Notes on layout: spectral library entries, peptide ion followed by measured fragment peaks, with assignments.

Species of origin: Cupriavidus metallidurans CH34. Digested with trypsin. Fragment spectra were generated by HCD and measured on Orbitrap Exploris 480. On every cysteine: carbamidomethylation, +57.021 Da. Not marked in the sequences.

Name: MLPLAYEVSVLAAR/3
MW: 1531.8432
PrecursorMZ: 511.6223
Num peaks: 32
158.093 19 y1-NH3
159.113 31 VS-CO internal
159.201 10
169.096 17 VS-H2O internal
172.116 33
175.119 36 y1
183.149 44 LP-CO internal
185.128 13 LA internal
185.164 10
187.107 28 VS internal
207.112 12
211.143 52 LP internal
217.137 88 a2
245.133 20 b2
246.156 17 y2
264.800 10
282.182 63 PLA internal
294.117 11
317.193 55 y3
318.989 11
323.454 11
364.147 11 AYE internal
430.276 100 y4
445.245 12 PLAY internal
493.273 13
529.346 47 y5
574.288 28 PLAYE internal
616.377 87 y6
715.446 30 y7
844.486 18 y8
1007.550 15 y9
1078.585 32 y10
Confidence: very strong

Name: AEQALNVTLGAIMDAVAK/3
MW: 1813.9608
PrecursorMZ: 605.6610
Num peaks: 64
155.081 15
157.135 19 AL-CO internal
159.092 18
159.225 10
169.096 10
169.134 10
171.112 28 LG internal
173.092 55 a2
173.110 10
173.129 30
175.119 21
183.114 10
183.149 86
185.128 25 AL internal
187.144 22 TL-CO internal
201.087 59 b2
201.123 18 y2-NH3
211.145 35
215.140 15 TL internal
218.150 34 y2
228.133 23 LN internal
242.149 22 LGA internal
245.131 11 IM internal
261.162 11
272.124 24
299.170 17 ALN internal
317.221 14 y3
318.111 25 MDA internal
329.145 35 b3
379.207 14
388.257 26 y4
400.182 30 b4
405.208 23
417.179 13 MDAV internal
485.272 13 y5-H2O
488.228 16
496.297 26
503.285 28 y5
509.269 16
513.275 12 b5
539.063 11
582.301 14
609.337 10
610.297 12
613.299 13
623.272 11
627.313 27 b6
633.352 16
634.322 69 y6
680.312 21
726.380 29 b7
747.408 32 y7
792.391 14
807.446 23
810.410 15 b8-NH3
818.440 25 y8
819.455 14
867.403 11
875.468 100 y9
906.526 19
988.552 34 y10
1019.592 14
1089.587 18 y11
1090.623 30
Confidence: very strong

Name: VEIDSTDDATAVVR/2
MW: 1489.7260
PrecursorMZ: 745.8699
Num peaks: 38
155.082 8
161.549 7
169.098 11
175.118 36 y1
186.087 23
201.123 73 a2
207.112 22
215.140 12
229.117 100 b2
235.108 9
274.188 9 y2
308.919 8
315.130 21
319.199 14
432.282 9
444.293 10 y4
479.505 9
545.342 10 y5
582.287 7
588.266 8
615.361 15
616.373 35 y6
636.331 8
701.339 7
727.397 11
728.382 20
731.404 21 y7
846.426 36 y8
868.497 11
869.502 15
936.491 10
947.475 28 y9
992.445 8
998.490 12
1019.158 8
1034.509 52 y10
1149.536 76 y11
1262.620 38 y12
Confidence: very strong